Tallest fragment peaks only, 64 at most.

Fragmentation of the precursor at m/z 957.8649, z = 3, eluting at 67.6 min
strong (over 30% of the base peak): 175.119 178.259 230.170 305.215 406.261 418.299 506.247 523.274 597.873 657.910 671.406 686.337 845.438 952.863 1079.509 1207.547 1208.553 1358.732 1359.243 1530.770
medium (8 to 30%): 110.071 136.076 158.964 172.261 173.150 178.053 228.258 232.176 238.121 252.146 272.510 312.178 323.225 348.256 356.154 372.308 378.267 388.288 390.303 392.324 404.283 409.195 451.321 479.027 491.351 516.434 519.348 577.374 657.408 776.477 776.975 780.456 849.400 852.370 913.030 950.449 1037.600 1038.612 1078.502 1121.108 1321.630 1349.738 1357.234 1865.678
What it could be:
  [+304.2071]-TLGGEK[+304.2071]FPLIEQTYYPNHR	0.99
Formula: C120[13C]14H205N29[15N]4O36
Error: +5.3 ppm
Explained intensity: 42%
Species: Mus musculus
Observed mass: 2870.573 Da
Stretches of unproven order: G3-K6, P8-L9, P16-N17
Ion assignments:
175.12	y1
305.22	cleaved tag
523.27	y4
406.26	b1
1530.77	y12
597.87	b6^2
671.41	b7^2
686.34	y5
1208.55	y9 13C
506.25	y4-17
1207.55	y9
519.35	b2
849.40	y6
1078.50	y8
776.98	b9^2 13C
776.48	b9^2
950.45	y7
110.07	imm H
312.18	y2
409.20	y3-17
491.35	a2
136.08	imm Y
378.27	a1

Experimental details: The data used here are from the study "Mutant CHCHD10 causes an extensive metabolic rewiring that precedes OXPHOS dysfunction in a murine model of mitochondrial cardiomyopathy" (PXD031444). The biological source of the sample is Mus musculus. Sample conditions: material: heart. Protein cleavage by trypsin. For these measurements the instrument was Orbitrap Fusion Lumos and fragmentation was done by HCD.